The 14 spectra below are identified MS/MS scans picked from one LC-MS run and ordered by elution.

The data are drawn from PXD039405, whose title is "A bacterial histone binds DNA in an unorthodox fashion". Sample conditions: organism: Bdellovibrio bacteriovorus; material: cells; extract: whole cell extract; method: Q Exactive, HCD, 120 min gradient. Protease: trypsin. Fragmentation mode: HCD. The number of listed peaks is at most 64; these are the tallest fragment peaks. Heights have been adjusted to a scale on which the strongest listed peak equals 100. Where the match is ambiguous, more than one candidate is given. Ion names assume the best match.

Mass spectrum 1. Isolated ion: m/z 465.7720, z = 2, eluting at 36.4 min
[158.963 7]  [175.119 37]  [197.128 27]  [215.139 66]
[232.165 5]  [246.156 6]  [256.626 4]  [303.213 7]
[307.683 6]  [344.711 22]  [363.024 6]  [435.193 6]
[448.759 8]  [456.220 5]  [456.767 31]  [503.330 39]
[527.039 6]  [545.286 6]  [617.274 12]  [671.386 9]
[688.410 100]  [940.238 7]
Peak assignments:
175.119	y1 +R
303.213	y2 +K
503.330	y4 +SI
688.410	y6 +GQ
344.711	y6++
307.683	y5-NH3++
671.386	y6-NH3
215.139	a2
456.767	p-H2O++
Possible peptides:
- EIGQSIKR - 95%
Modified residues: none
Theoretical neutral mass: 929.5294 Da
Error: +0.0 ppm
Cleavages seen: 4 of 7
Observed mass: 929.529 Da

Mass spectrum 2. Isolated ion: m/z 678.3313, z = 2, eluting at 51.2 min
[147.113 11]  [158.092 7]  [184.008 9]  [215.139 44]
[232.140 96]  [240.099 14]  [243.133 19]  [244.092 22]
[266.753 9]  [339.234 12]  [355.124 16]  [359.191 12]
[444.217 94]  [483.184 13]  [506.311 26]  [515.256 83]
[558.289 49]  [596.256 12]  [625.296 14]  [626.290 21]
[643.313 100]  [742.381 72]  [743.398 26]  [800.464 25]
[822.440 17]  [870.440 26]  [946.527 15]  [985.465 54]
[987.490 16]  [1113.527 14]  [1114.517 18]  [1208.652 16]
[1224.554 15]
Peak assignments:
232.140	y2 +GR
444.217	y4 +PD
515.256	y5 +A
643.313	y6 +Q
742.381	y7 +V
870.440	y8 +Q
985.465	y9 +D
1113.527	y10 +Q
243.133	b2 +IE
158.092	y1-NH3
626.290	y6-NH3
1224.554	y11-H2O
215.139	a2
244.092	int QD
Possible peptides:
- IEQDQVQAPDGR - 99%
Modified residues: none
Theoretical neutral mass: 1354.6477 Da
Error: +0.3 ppm
Cleavages seen: 8 of 11
Observed mass: 1354.648 Da

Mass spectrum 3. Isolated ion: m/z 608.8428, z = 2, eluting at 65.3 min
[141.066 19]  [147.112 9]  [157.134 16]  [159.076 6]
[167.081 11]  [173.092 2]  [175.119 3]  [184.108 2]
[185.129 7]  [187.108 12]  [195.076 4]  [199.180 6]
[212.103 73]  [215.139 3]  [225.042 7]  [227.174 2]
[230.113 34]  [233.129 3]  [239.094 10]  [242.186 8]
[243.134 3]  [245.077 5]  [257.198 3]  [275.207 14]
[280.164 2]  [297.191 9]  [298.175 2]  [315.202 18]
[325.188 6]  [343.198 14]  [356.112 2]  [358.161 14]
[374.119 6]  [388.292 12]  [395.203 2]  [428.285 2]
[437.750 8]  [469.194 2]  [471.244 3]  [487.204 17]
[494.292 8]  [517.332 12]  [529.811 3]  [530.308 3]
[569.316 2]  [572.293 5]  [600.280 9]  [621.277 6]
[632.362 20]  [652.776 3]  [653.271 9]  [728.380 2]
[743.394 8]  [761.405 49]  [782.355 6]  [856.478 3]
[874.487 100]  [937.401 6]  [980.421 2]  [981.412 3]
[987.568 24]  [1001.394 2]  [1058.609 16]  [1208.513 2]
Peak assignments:
147.112	y1 +K
275.207	y2 +K
388.292	y3 +L
517.332	y4 +E
632.362	y5 +D
761.405	y6 +E
874.487	y7 +L
437.750	y7++
987.568	y8 +I
494.292	y8++
1058.609	y9 +A
529.811	y9++
159.076	b2 +GT
230.113	b3 +A
343.198	b4 +I
257.198	y2-H2O
743.394	y6-H2O
856.478	y7-H2O
141.066	b2-H2O
212.103	b3-H2O
325.188	b4-H2O
315.202	a4
157.134	int AI-CO
173.092	int TA
185.129	int AI
199.180	int IL-CO
215.139	int LE-CO
227.174	int IL
242.186	int LK
243.134	int LE
245.077	int ED
356.112	int EDE-H2O
358.161	int LED
374.119	int EDE
471.244	int ILED
487.204	int LEDE
530.308	y9++ M+1
Possible peptides:
- GTAILEDELKK - 99%
Modified residues: none
Theoretical neutral mass: 1215.6711 Da
Error: -0.0 ppm
Cleavages seen: 9 of 10
Observed mass: 1215.671 Da

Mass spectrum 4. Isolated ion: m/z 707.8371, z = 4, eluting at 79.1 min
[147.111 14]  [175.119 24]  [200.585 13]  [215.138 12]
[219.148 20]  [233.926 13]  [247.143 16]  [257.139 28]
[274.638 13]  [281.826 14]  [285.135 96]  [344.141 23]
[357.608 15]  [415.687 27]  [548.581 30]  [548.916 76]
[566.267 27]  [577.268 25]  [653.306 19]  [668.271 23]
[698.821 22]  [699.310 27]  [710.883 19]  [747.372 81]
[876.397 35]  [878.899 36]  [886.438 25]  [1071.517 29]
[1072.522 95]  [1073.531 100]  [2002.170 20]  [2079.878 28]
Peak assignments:
175.119	y1 +R
747.372	y6
876.397	y7 +E
1072.522	y9 +PV
285.135	b2 +HF
548.581	b15+++
878.899	b16++ +L
415.687	b8-H2O++
257.139	a2
215.138	int TI
1073.531	y9 M+1
Possible peptides:
- HFPGHGNTIVDSHEDLPVENTDLER - 90%
Modified residues: none
Theoretical neutral mass: 2827.3161 Da
Error: +1.1 ppm
Cleavages seen: 6 of 24
Observed mass: 2827.319 Da

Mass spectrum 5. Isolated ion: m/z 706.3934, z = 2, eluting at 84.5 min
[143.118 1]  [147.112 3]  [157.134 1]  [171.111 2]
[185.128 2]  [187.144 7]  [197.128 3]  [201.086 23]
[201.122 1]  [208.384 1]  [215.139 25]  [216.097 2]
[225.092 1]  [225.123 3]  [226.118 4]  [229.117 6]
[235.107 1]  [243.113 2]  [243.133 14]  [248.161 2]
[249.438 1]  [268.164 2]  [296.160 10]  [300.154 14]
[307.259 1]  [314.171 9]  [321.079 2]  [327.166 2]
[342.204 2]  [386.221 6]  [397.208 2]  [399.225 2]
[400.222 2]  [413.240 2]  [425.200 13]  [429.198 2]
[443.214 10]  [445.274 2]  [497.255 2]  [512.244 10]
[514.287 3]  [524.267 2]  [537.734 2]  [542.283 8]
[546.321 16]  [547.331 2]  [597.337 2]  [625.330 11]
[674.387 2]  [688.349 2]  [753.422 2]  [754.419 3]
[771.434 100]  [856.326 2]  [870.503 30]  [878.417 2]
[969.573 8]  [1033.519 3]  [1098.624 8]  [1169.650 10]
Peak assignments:
147.112	y1 +K
445.274	y4 +GQI
546.321	y5 +T
674.387	y6 +Q
771.434	y7 +P
386.221	y7++
870.503	y8 +V
969.573	y9 +V
1098.624	y10 +E
1169.650	y11 +A
243.133	b2 +EL
314.171	b3 +A
443.214	b4 +E
542.283	b5 +V
753.422	y7-H2O
754.419	y7-NH3
225.123	b2-H2O
296.160	b3-H2O
425.200	b4-H2O
524.267	b5-H2O
215.139	a2
514.287	a5
157.134	int LA-CO
185.128	int LA
197.128	int VP
201.086	int AE
201.122	int EV-CO
226.118	int PQ
229.117	int EV
300.154	int AEV
327.166	int PQT
399.225	int AEVV
400.222	int TGQI
413.240	int LAEV
512.244	int PQTGQ
625.330	int PQTGQI
Possible peptides:
- ELAEVVPQTGQIK - 99%
Modified residues: none
Theoretical neutral mass: 1410.7718 Da
Error: +0.3 ppm
Cleavages seen: 9 of 12
Observed mass: 1410.772 Da

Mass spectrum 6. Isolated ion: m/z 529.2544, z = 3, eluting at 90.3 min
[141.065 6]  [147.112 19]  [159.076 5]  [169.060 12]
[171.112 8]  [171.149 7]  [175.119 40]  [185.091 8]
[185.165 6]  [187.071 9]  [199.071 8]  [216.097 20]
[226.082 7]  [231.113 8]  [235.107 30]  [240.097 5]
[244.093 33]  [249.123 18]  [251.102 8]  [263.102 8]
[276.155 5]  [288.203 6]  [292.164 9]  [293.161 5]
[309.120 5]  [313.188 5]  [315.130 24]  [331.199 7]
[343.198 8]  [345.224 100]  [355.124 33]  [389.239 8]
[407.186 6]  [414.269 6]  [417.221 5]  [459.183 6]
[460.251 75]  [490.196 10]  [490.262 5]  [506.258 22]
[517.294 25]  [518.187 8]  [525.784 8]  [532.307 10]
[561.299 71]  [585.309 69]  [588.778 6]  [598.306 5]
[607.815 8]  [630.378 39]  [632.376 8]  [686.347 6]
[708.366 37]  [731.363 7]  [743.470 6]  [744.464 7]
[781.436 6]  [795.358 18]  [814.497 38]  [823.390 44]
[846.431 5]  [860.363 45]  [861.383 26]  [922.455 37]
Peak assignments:
175.119	y1 +R
288.203	y2 +I
345.224	y3 +G
460.251	y4 +D
561.299	y5 +T
708.366	y6 +F
823.390	y7 +D
922.455	y8 +V
525.784	y9++ +K
187.071	b2 +EG
598.306	y10-H2O++
169.060	b2-H2O
240.097	b3-H2O
355.124	b4-H2O
518.187	b5-H2O
159.076	a2
171.112	int GI
231.113	int FT-H2O
235.107	int DF-CO
244.093	int GAD
249.123	int FT
263.102	int DF
292.164	int YK
343.198	int KVD
490.262	int KVDF
506.258	int DYKV
Possible peptides:
- EGADYKVDFTDGIR - 99%
Modified residues: none
Theoretical neutral mass: 1584.7420 Da
Error: -0.4 ppm
Cleavages seen: 10 of 13
Observed mass: 1584.741 Da

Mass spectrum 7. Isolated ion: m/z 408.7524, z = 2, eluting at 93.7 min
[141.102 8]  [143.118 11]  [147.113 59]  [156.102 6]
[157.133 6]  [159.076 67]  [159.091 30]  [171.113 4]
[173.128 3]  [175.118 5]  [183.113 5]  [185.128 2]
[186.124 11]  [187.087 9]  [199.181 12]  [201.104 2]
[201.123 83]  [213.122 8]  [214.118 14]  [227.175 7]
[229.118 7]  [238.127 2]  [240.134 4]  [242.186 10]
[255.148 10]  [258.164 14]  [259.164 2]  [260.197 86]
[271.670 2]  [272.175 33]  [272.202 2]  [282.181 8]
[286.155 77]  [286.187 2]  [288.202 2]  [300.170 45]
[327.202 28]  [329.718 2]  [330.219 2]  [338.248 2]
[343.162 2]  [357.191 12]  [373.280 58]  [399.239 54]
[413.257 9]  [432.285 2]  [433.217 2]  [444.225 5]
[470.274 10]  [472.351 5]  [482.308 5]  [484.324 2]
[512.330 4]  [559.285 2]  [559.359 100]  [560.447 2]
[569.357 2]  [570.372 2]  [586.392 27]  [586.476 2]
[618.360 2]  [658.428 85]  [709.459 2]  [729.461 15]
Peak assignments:
147.113	y1 +K
260.197	y2 +I
373.280	y3 +L
559.359	y4 +W
658.428	y5 +V
329.718	y5++
729.461	y6 +A
159.076	b2 +SA
444.225	b4 +VW
242.186	y2-H2O
271.670	y4-NH3++
240.134	b3-H2O
143.118	int AV-CO
171.113	int AV
199.181	int LI-CO
227.175	int LI
272.175	int WL-CO
286.155	int VW
300.170	int WL
357.191	int AVW
399.239	int VWL
413.257	int WLI
470.274	int AVWL
159.091	immonium W
Possible peptides:
- SAVWLIK - 99%
Modified residues: none
Theoretical neutral mass: 815.4905 Da
Error: -0.3 ppm
Cleavages seen: 6 of 6
Observed mass: 815.490 Da

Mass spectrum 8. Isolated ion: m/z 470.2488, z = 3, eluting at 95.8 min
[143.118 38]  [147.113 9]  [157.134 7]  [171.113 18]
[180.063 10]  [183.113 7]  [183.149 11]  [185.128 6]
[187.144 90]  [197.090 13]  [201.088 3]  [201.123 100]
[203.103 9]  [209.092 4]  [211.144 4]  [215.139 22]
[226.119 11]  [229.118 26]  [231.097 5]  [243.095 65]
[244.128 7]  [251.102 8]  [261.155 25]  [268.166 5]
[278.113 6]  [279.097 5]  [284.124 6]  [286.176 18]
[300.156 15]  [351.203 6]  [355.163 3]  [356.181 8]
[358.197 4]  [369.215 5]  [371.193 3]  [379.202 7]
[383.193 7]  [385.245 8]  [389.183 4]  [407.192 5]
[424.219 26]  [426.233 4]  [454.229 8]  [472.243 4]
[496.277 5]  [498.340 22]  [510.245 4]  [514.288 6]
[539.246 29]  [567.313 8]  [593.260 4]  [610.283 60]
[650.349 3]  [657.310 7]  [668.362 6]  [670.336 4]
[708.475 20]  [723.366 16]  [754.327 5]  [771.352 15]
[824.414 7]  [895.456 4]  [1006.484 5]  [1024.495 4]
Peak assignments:
147.113	y1 +K
261.155	y2 +N
424.219	y3 +Y
539.246	y4 +D
610.283	y5 +A
723.366	y6 +L
824.414	y7 +T
895.456	y8 +A
1024.495	y9 +E
215.139	b2 +TI
286.176	b3 +A
385.245	b4 +V
514.288	b5 +E
244.128	y2-NH3
407.192	y3-NH3
593.260	y5-NH3
1006.484	y9-H2O
268.166	b3-H2O
496.277	b5-H2O
567.313	b6-H2O
668.362	b7-H2O
187.144	a2
143.118	int AV-CO
157.134	int IA-CO
171.113	int AV
185.128	int IA
201.088	int EA
201.123	int VE-CO
229.118	int VE
251.102	int DY-CO
278.113	int YN
279.097	int DY
300.156	int AVE
371.193	int AVEA
Possible peptides:
- TIAVEATLADYNK - 99%
Modified residues: none
Theoretical neutral mass: 1407.7246 Da
Error: +0.0 ppm
Cleavages seen: 11 of 12
Observed mass: 1407.725 Da

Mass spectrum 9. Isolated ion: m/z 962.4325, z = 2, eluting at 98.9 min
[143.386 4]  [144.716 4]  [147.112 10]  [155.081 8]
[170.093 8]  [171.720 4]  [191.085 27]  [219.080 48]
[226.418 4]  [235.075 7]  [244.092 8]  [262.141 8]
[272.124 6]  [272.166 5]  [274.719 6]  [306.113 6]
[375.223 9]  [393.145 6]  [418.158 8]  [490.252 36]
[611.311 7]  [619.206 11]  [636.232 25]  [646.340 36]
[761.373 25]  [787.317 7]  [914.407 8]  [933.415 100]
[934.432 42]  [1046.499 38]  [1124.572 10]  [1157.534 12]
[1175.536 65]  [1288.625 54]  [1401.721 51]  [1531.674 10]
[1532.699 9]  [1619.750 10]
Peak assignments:
147.112	y1 +K
262.141	y2 +D
375.223	y3 +L
490.252	y4 +D
646.340	y6 +GV
761.373	y7 +D
933.415	y9 +GD
1046.499	y10 +I
1175.536	y11 +E
1288.625	y12 +I
219.080	b2 +M[Oxidation]A
306.113	b3 +S
393.145	b4 +S
636.232	b6 +NE
1157.534	y11-H2O
155.081	b2-CH4SO
619.206	b6-NH3
191.085	a2
244.092	int NE
272.124	int DGV
418.158	int SSNE
Possible peptides:
- M[Oxidation]ASSNEIEIGDDGVDLDK - 99%
Modified residues: oxidation on M1
Theoretical neutral mass: 1922.8415 Da
Error: +4.6 ppm
Cleavages seen: 13 of 17
Observed mass: 1922.850 Da

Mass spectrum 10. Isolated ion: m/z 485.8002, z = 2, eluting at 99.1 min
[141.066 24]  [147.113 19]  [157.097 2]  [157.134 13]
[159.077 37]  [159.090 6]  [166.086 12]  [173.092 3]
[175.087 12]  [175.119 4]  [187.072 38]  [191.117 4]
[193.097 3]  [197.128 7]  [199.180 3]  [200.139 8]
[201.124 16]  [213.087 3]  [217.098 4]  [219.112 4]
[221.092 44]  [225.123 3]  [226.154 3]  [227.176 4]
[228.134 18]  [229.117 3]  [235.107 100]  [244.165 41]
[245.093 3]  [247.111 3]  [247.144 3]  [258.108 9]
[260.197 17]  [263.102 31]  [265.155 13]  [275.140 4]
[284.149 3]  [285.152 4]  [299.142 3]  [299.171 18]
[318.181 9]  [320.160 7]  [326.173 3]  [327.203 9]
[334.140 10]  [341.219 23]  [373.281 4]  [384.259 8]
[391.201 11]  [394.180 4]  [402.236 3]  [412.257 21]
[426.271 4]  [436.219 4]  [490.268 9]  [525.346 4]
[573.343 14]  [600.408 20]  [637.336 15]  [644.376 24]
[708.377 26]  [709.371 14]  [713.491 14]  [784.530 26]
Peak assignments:
147.113	y1 +K
260.197	y2 +L
373.281	y3 +I
600.408	y5 +NL
713.491	y6 +I
784.530	y7 +A
187.072	b2 +GE
258.108	b3 +A
384.259	y7-NH3++
159.077	a2
299.171	int AIN
341.219	int INL
412.257	int AINL
Possible peptides:
- GEAINLILK - 99%
Modified residues: none
Theoretical neutral mass: 969.5859 Da
Error: -0.0 ppm
Cleavages seen: 6 of 8
Observed mass: 969.586 Da

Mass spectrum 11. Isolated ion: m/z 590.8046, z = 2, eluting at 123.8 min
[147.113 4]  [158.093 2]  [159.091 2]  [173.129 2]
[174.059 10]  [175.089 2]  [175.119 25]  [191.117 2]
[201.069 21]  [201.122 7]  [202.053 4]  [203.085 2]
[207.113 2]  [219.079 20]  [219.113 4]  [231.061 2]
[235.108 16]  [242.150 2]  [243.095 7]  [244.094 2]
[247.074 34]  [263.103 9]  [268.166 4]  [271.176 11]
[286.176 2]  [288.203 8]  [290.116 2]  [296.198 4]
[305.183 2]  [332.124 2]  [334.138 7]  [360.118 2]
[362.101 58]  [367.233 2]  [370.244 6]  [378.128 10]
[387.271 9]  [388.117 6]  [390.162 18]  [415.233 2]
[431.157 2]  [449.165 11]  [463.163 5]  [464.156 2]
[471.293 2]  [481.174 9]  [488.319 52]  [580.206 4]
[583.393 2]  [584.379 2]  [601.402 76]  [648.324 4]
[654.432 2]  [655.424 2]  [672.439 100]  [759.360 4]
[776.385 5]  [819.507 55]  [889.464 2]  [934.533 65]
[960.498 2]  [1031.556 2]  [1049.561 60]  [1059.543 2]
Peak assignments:
175.119	y1 +R
288.203	y2 +L
387.271	y3 +V
488.319	y4 +T
601.402	y5 +L
672.439	y6 +A
819.507	y7 +F
934.533	y8 +D
1049.561	y9 +D
247.074	b2 +MD
362.101	b3 +D
580.206	b5 +FA
158.093	y1-NH3
271.176	y2-NH3
370.244	y3-NH3
471.293	y4-NH3
583.393	y5-H2O
584.379	y5-NH3
654.432	y6-H2O
1031.556	y9-H2O
219.079	a2
173.129	int TV-CO
191.117	int FA-CO
201.122	int TV
219.113	int FA
231.061	int DD
235.108	int DF-CO
263.103	int DF
268.166	int ALT-H2O
286.176	int ALT
334.138	int DFA
378.128	int DDF
449.165	int DDFA
Possible peptides:
- MDDFALTVLR - 99%
Modified residues: none
Theoretical neutral mass: 1179.5958 Da
Error: -1.0 ppm
Cleavages seen: 9 of 9
Observed mass: 1179.595 Da

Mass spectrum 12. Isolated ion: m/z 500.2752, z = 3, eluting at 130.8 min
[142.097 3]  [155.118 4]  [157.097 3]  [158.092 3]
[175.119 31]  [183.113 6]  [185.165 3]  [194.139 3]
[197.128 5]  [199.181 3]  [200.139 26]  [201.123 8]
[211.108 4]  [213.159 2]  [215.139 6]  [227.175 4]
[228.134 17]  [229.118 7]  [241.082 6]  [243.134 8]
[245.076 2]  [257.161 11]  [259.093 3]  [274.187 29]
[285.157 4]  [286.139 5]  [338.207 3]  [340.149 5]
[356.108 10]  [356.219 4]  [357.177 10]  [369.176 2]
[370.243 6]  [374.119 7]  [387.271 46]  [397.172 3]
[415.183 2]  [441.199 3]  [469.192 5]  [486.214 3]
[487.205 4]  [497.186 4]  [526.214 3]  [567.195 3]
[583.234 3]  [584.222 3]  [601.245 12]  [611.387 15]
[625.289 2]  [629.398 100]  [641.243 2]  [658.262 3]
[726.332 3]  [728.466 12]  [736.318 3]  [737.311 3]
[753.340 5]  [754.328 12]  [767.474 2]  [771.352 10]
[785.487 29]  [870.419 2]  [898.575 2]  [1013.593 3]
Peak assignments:
175.119	y1 +R
274.187	y2 +V
387.271	y3 +L
194.139	y3++
629.398	y5 +EL
728.466	y6 +V
785.487	y7 +G
898.575	y8 +L
1013.593	y9 +D
228.134	b2 +NL
357.177	b3 +E
486.214	b4 +E
601.245	b5 +D
771.352	b7 +LG
870.419	b8 +V
158.092	y1-NH3
257.161	y2-NH3
370.243	y3-NH3
611.387	y5-H2O
767.474	y7-H2O
211.108	b2-NH3
340.149	b3-NH3
469.192	b4-NH3
583.234	b5-H2O
584.222	b5-NH3
753.340	b7-H2O
754.328	b7-NH3
200.139	a2
157.097	int GV
185.165	int LV-CO
199.181	int LL-CO
201.123	int DL-CO
213.159	int LV
215.139	int LE-CO
227.175	int LL
229.118	int DL
241.082	int EE-H2O
243.134	int LE
245.076	int ED
259.093	int EE
286.139	int DLG
338.207	int ELL-H2O
356.108	int EED-H2O
356.219	int ELL
374.119	int EED
415.183	int EDLG
487.205	int LEED
Possible peptides:
- NLEEDLGVELLVR - 99%
Modified residues: none
Theoretical neutral mass: 1497.8039 Da
Error: -0.1 ppm
Cleavages seen: 10 of 12
Observed mass: 1497.804 Da

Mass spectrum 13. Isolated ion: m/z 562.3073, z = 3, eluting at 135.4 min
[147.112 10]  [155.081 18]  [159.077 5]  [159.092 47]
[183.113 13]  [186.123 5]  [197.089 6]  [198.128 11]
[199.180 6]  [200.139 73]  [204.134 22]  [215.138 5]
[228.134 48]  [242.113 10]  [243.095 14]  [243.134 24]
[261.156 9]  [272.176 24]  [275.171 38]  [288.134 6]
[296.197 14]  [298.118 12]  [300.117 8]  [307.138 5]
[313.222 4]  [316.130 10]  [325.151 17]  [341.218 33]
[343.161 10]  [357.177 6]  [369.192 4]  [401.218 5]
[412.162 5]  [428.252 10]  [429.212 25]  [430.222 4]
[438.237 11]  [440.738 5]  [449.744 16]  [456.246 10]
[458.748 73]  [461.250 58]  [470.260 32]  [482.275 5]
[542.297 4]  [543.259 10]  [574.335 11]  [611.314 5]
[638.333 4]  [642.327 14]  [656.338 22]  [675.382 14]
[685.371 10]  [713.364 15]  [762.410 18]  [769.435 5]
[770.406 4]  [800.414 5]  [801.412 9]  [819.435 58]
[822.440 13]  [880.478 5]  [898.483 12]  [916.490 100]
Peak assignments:
147.112	y1 +K
204.134	y2 +G
275.171	y3 +A
461.250	y4 +W
574.335	y5 +I
675.382	y6 +T
762.410	y7 +S
819.435	y8 +G
916.490	y9 +P
458.748	y9++
228.134	b2 +NL
341.218	b3 +I
470.260	b4 +E
656.338	b5 +W
186.123	y2-H2O
401.218	y8-H2O++
898.483	y9-H2O
449.744	y9-H2O++
638.333	b5-H2O
200.139	a2
313.222	a3
155.081	int PG
215.138	int TI
242.113	int PGS
243.134	int IE
288.134	int EW-CO
298.118	int EW-H2O
316.130	int EW
343.161	int PGST
429.212	int IEW
456.246	int PGSTI
542.297	int LIEW
642.327	int PGSTIW
159.092	immonium W
Possible peptides:
- NLIEWLPGSTIWAGK - 99%
Modified residues: none
Theoretical neutral mass: 1683.8984 Da
Error: +1.0 ppm
Cleavages seen: 13 of 14
Observed mass: 1683.900 Da

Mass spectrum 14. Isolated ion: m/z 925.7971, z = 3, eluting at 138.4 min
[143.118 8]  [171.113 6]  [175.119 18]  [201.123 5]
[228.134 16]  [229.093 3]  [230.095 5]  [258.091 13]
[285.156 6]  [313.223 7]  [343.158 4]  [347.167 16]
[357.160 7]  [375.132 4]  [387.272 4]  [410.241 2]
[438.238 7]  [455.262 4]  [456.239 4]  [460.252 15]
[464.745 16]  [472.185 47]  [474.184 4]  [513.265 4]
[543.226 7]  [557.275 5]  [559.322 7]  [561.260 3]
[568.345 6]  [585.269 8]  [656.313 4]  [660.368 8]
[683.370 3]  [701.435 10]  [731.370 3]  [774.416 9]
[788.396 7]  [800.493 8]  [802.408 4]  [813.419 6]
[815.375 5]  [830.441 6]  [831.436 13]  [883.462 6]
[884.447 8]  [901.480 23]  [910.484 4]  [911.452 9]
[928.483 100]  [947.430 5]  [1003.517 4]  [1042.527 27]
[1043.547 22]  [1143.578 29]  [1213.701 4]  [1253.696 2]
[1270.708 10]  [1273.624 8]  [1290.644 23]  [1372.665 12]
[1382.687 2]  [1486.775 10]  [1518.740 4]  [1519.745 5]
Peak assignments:
175.119	y1 +R
347.167	y3 +GD
460.252	y4 +I
559.322	y5 +V
660.368	y6 +T
774.416	y7 +N
831.436	y8 +G
928.483	y9 +P
464.745	y9++
1042.527	y10 +N
1143.578	y11 +T
1290.644	y12 +F
171.113	b2 +AV
228.134	b3 +G
455.262	b5 +IN
568.345	b6 +L
683.370	b7 +D
830.441	b8 +F
901.480	b9 +A
1372.665	b13
911.452	y9-NH3
1273.624	y12-NH3
438.238	b5-NH3
813.419	b8-NH3
883.462	b9-H2O
884.447	b9-NH3
143.118	a2
201.123	int TV
230.095	int PC[Carbamidomethyl]-CO
258.091	int PC[Carbamidomethyl]
285.156	int GIN
357.160	int PC[Carbamidomethyl]V
375.132	int C[Carbamidomethyl]VD
472.185	int PC[Carbamidomethyl]VD
585.269	int PC[Carbamidomethyl]VDI
Possible peptides:
- AVGINLDFAPC[Carbamidomethyl]VDIFTNPGNTVIGDR - 99%
Modified residues: carbamidomethylation on C11
Theoretical neutral mass: 2774.3698 Da
Error: -0.1 ppm
Cleavages seen: 19 of 25
Observed mass: 2774.369 Da